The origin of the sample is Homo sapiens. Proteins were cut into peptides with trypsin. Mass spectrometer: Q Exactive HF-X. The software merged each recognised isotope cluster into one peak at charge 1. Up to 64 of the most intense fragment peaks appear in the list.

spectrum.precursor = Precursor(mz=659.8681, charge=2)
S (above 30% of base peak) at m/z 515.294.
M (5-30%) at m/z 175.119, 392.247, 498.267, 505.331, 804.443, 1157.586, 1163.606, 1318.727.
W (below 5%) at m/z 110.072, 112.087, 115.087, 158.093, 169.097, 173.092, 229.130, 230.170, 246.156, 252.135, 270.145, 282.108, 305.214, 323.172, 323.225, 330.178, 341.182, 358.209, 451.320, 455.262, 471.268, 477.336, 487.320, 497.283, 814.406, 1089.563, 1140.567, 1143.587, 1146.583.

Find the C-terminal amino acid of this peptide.
That is arginine (R).

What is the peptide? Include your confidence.
[+304.2071]-SLPSDPATAR [99%]

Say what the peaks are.
112.087,imm R-NH3
158.093,y1-NH3
169.097,internal PA
173.092,internal AT
175.119,y1
229.130,y2-NH3
246.156,y2
252.135,internal PAT-H2O
270.145,internal PAT
305.214,intact tag
330.178,y3-NH3
341.182,internal PATA
392.247,b1
477.336,a2
487.320,b2-H2O
497.283,y5-H2O
498.267,y5-NH3
505.331,b2
515.294,y5
804.443,b5
814.406,y8
1318.727,parent